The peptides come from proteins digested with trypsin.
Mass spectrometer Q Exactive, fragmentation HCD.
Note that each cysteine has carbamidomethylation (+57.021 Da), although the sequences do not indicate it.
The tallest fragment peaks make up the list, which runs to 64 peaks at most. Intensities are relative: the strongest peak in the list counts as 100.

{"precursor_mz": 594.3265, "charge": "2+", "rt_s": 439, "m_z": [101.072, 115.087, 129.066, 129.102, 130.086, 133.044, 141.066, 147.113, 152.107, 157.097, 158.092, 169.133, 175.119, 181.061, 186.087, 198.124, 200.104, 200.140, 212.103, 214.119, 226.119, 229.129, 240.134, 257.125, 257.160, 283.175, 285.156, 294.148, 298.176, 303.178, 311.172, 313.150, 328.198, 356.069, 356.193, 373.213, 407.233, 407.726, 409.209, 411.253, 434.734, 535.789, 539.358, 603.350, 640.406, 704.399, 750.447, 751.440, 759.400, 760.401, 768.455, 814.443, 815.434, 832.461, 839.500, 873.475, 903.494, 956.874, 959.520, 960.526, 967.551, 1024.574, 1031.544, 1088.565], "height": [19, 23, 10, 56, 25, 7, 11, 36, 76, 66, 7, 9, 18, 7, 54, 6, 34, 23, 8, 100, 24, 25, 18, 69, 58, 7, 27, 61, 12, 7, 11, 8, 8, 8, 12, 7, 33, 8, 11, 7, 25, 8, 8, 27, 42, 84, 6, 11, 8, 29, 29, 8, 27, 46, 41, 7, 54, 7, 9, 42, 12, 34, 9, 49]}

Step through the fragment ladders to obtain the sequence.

Neutral mass 1186.638 Da (precursor m/z 594.3265, 2+).

y series, C-terminal end first, starting from the mass of water plus a proton (19.018):
y1 147.113: +128.095 = K
y2 294.148: +147.035 = M(+15.99)
y3 407.233: +113.085 = L/I
y(n) 603.350: +196.117 = a gap that fits P + V (order open)
y(n) 704.399: +101.049 = T
y(n) 832.461: +128.062 = Q
y(n) 903.494: +71.033 = A
y(n) 1031.544: +128.050 = a gap that fits Q, or A + G (order open)
y(n) 1088.565: +57.021 = G
From the last y ion up to MH+: 99.08 = V

Reading from the N-terminal end, the b series starts at a proton (1.007):
b(n) 157.097: +156.090 = a gap that fits R, or G + V (order open)
b(n) 214.119: +57.022 = G
b(n) 285.156: +71.037 = A
b(n) 356.193: +71.037 = A

So far the sequence reads VGGAAQT<gap 196.117>LM[Oxidation]K, with masses in place of the unread parts. L stands for leucine or isoleucine, which have the same mass.

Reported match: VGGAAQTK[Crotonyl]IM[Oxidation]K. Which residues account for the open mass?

196.117 = K[Crotonyl] (calculated 196.121)
Whole peptide: calculated 1186.638 Da, measured 1186.638.

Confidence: confident, 99%
Interpreted peaks: b3 at 214.119; y5 at 704.399; internal-GGAA at 257.125; b2 at 157.097; y2 at 294.148; a4 at 257.160; a2 at 129.102; y7 at 903.494; internal-GGA at 186.087; y10 at 1088.565; y6 at 832.461; y5-CH4SO at 640.406; y7-CH4SO at 839.500; y1 at 147.113; y10-CH4SO at 1024.574; internal-AQ at 200.104; y3 at 407.233; y6-NH3 at 815.434; b4 at 285.156; y4 at 603.350; y1-NH3 at 130.086; immonium Q at 101.072; internal-TK[Crotonyl] at 298.176; y9-CH4SO at 967.551; b5 at 356.193; internal-GA at 129.066; y9 at 1031.544; a5 at 328.198; y4-CH4SO at 539.358; y6-H2O at 814.443; y10-H2O^2+ at 535.789; y6-H2O^2+ at 407.726